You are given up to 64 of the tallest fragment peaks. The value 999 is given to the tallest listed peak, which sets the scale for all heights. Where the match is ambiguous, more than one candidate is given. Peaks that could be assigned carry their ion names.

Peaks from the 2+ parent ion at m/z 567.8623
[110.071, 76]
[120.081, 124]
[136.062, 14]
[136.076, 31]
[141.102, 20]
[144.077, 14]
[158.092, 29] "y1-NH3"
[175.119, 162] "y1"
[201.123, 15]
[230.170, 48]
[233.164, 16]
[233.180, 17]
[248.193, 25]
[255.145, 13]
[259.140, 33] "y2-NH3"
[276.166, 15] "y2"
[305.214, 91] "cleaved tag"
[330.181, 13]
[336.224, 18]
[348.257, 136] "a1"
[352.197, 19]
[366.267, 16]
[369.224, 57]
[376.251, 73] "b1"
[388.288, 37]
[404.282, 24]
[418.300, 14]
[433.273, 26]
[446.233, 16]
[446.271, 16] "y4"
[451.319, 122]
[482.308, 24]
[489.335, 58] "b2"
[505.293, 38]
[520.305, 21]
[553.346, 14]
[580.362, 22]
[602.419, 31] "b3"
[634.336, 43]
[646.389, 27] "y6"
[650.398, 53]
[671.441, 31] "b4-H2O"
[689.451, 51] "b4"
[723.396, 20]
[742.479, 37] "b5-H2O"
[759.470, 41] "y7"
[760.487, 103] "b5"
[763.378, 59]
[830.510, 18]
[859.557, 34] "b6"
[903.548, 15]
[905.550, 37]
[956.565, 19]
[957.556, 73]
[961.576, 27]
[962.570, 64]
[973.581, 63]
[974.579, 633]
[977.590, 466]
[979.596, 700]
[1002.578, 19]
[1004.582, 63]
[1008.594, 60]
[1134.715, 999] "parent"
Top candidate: [TMTpro]-ALLSAVTR (confidence 99%)
Mods: a TMTpro tag on the N-terminus
Bonds covered: 7 of 7
Neutral mass: 1133.710 Da
Stretches of unproven order: none

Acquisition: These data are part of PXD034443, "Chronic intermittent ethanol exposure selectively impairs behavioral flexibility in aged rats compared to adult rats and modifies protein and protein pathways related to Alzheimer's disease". Sample source (organism): Rattus norvegicus. Experimental condition: material: hippocampus; time: aged (70 weeks old at start); extract: phosphopeptide enrichment; tmt mix: ethanol gavage and water gavage rats; fraction: 5. Digestion: trypsin. Mass spectrometer used: Q Exactive HF.